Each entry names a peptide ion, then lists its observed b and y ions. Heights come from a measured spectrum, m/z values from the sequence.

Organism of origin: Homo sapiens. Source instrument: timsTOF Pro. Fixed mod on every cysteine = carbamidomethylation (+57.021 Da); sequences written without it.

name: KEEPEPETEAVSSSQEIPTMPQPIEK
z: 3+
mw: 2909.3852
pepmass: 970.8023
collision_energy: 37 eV
mz: [387.187, 421.726, 486.292, 520.776, 577.318, 613.283, 707.323, 710.336, 711.404, 814.868, 839.378, 842.444, 879.389, 935.931, 940.426, 943.492, 1040.545, 1140.505, 1153.629, 1213.057, 1239.574, 1410.730]
I: [35, 99, 54, 69, 43, 57, 22, 50, 100, 58, 29, 16, 47, 30, 28, 32, 60, 39, 13, 54, 25, 13]
assignment: ["b3", "y7^2", "y4", "y9^2", "y10^2", "b5", "b13^2", "b6", "y6", "b15^2", "b7", "y7", "b16^2", "b17^2", "b8", "y8", "y9", "b10", "y10", "b22^2", "b11", "y12"]

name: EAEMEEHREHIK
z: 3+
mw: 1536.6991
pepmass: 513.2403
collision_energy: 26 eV
mz: [474.754, 590.213, 604.796, 669.317, 704.836, 819.458, 1077.544]
I: [35, 65, 56, 100, 52, 48, 22]
assignment: ["y7^2", "b5", "y9^2", "y10^2", "y11^2", "y6", "y8"]

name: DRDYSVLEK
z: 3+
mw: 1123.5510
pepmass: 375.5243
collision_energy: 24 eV
mz: [387.162, 389.239, 488.308, 550.226, 637.258, 736.326]
I: [64, 51, 74, 44, 100, 72]
assignment: ["b3", "y3", "y4", "b4", "b5", "b6"]

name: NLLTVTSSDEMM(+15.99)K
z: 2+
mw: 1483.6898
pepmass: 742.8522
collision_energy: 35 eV
mz: [228.134, 341.218, 425.189, 442.266, 669.258, 756.290, 944.370, 1043.438, 1144.486, 1257.570]
I: [77, 68, 100, 89, 73, 97, 75, 48, 75, 35]
assignment: ["b2", "b3", "y3", "b4", "y5", "y6", "y8", "y9", "y10", "y11"]

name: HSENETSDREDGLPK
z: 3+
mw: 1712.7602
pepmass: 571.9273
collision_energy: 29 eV
mz: [244.166, 407.725, 414.271, 468.184, 597.226, 650.755, 679.266, 735.808, 745.342, 788.858, 929.469]
I: [100, 62, 56, 39, 71, 49, 50, 56, 62, 45, 25]
assignment: ["y2", "y7^2", "y4", "b4", "b5", "b11^2", "b12^2", "b13^2", "y13^2", "y14^2", "y8"]

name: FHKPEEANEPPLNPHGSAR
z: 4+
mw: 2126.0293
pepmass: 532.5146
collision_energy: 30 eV
mz: [264.138, 285.135, 312.664, 320.166, 369.686, 384.687, 390.210, 413.230, 474.754, 477.227, 523.281, 527.268, 541.749, 590.275, 624.321, 639.325, 738.364, 768.367, 839.405, 851.448, 948.501, 953.448, 1045.554]
I: [51, 76, 59, 58, 75, 50, 65, 47, 53, 49, 100, 69, 31, 41, 75, 53, 23, 40, 21, 24, 12, 29, 33]
assignment: ["y5^2", "b2", "y6^2", "b5^2", "y7^2", "b6^2", "y4", "b3", "y9^2", "b8^2", "y10^2", "y5", "b9^2", "b10^2", "y6", "b5", "y7", "b6", "b7", "y8", "y9", "b8", "y10"]

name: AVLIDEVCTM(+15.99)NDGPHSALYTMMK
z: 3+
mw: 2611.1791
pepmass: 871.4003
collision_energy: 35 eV
mz: [284.197, 397.281, 409.194, 429.217, 510.241, 512.308, 618.299, 641.350, 673.305, 740.419, 806.352, 856.876, 900.450, 936.891, 944.458, 986.425, 1050.947, 1081.517, 1108.460, 1165.002, 1168.024, 1221.544]
I: [33, 44, 28, 20, 24, 25, 48, 33, 24, 26, 34, 40, 27, 100, 17, 45, 36, 25, 46, 44, 24, 25]
assignment: ["b3", "b4", "y3", "y7^2", "y4", "b5", "y11^2", "b6", "y5", "b7", "y14^2", "y15^2", "b8", "y16^2", "y8", "y17^2", "y18^2", "y9", "y19^2", "y20^2", "b21^2", "y21^2"]

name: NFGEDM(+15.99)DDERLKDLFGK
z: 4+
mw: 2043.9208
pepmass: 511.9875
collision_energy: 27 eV
mz: [351.203, 464.287, 553.322, 563.210, 579.314, 610.835, 668.349, 707.409, 741.867, 799.380, 892.412, 976.594, 1338.527]
I: [27, 60, 77, 45, 44, 92, 100, 38, 31, 46, 53, 29, 6]
assignment: ["y3", "y4", "y9^2", "b5", "y5", "y10^2", "y11^2", "y6", "y12^2", "y13^2", "y15^2", "y8", "b11"]

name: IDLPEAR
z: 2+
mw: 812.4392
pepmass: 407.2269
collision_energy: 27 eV
mz: [229.118, 246.156, 375.199, 472.251, 568.298, 585.336, 639.335, 700.362]
I: [9, 14, 11, 100, 10, 30, 14, 44]
assignment: ["b2", "y2", "y3", "y4", "b5", "y5", "b6", "y6"]

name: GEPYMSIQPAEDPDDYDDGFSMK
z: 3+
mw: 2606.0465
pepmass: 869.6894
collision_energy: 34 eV
mz: [365.185, 447.187, 512.254, 569.275, 578.228, 645.253, 665.260, 684.302, 702.767, 767.288, 778.344, 799.329, 851.333, 906.403, 915.362, 962.392, 1003.455, 1074.492, 1077.419, 1192.446, 1210.999, 1289.499, 1533.569]
I: [47, 68, 100, 59, 43, 81, 32, 39, 68, 71, 20, 20, 96, 31, 66, 76, 14, 67, 50, 41, 87, 64, 27]
assignment: ["y3", "b4", "y4", "y5", "b5", "y11^2", "b6", "y6", "y12^2", "y13^2", "b7", "y7", "y15^2", "b8", "y16^2", "y8", "b9", "b10", "y9", "y10", "y21^2", "y11", "y13"]

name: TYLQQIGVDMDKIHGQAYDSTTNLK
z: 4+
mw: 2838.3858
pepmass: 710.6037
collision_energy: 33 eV
mz: [265.118, 374.240, 378.202, 475.287, 506.261, 634.320, 663.367, 778.394, 788.410, 804.425, 845.923, 911.444, 914.457, 941.457, 968.957, 1012.495, 1018.491, 1018.520, 1047.002, 1167.573, 1197.575, 1334.634]
I: [57, 48, 51, 59, 41, 34, 33, 24, 42, 45, 26, 65, 35, 26, 44, 37, 28, 23, 100, 53, 25, 26]
assignment: ["b2", "y3", "b3", "y4", "b4", "b5", "y6", "y7", "y14^2", "b7", "y15^2", "y16^2", "b16^2", "y8", "y17^2", "y9", "y18^2", "b9", "y19^2", "y21^2", "y11", "y12"]